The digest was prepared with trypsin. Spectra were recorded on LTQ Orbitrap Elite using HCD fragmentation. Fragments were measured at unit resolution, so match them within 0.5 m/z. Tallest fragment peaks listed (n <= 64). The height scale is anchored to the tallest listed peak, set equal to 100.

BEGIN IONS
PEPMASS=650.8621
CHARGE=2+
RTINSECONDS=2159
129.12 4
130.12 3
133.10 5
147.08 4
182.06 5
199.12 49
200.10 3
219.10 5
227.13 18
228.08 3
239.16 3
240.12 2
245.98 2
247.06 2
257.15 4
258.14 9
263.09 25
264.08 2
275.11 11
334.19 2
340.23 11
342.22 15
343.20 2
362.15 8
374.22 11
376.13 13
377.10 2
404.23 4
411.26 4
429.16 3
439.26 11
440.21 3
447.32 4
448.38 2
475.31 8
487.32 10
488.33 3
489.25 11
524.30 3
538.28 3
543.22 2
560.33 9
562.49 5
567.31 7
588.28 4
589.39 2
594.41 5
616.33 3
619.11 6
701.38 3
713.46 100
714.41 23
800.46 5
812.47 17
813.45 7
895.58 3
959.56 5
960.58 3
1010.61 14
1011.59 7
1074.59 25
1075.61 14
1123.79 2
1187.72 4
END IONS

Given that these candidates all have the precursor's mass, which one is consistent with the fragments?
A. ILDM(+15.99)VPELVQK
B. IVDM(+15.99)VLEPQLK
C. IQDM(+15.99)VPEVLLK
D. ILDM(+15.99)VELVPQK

Candidate A.

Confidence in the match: very high, 99%
Ions assigned: 129.12 (y1-H2O), 147.08 (y1), 199.12 (a2), 227.13 (b2), 257.15 (y2-H2O), 258.14 (y2-NH3), 275.11 (y2), 342.22 (b3), 374.22 (y3), 487.32 (y4), 488.33 (y4 iso1), 489.25 (b4), 560.33 (a5), 588.28 (b5), 589.39 (b5 iso1), 594.41 (y10^2+), 616.33 (y5), 713.46 (y6), 714.41 (y6 iso1), 812.47 (y7), 813.45 (y7 iso1), 959.56 (y8), 960.58 (y8 iso1), 1074.59 (y9), 1075.61 (y9 iso1), 1187.72 (y10)